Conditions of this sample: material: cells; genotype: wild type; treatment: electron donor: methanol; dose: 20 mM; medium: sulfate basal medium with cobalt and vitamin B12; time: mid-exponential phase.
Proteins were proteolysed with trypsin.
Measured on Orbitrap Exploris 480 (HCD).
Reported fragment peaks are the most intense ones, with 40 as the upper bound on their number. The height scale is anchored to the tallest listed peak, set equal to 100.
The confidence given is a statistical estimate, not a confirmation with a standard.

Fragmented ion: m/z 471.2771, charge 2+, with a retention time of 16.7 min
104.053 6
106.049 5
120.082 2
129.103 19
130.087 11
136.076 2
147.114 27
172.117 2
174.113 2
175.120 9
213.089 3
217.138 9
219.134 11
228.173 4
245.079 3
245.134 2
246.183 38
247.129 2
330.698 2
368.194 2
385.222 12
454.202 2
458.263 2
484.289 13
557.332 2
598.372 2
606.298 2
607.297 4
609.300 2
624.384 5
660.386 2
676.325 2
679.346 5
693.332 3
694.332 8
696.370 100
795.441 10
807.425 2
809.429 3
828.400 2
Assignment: RLDVPDVK, fairly confident, 95%
Modifications: none
Share of listed intensity explained: 72%
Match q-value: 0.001
Order taken from the database: R1-D3, P5-D6
Interpreted peaks:
104.053 6 <none>
106.049 5 <none>
120.082 2 <none>
129.103 19 <y1-H2O>
130.087 11 <y1-NH3>
136.076 2 <none>
147.114 27 <y1>
172.117 2 <none>
174.113 2 <none>
175.120 9 <none>
213.089 3 <int PD>
217.138 9 <none>
219.134 11 <none>
228.173 4 <y2-H2O>
245.079 3 <none>
245.134 2 <none>
246.183 38 <y2>
247.129 2 <none>
330.698 2 <none>
368.194 2 <b3-NH3>
385.222 12 <b3>
454.202 2 <none>
458.263 2 <y4>
484.289 13 <b4>
557.332 2 <y5>
598.372 2 <none>
606.298 2 <none>
607.297 4 <none>
609.300 2 <none>
624.384 5 <none>
660.386 2 <none>
676.325 2 <none>
679.346 5 <b6-NH3>
693.332 3 <none>
694.332 8 <none>
696.370 100 <b6>
795.441 10 <b7>
807.425 2 <none>
809.429 3 <none>
828.400 2 <none>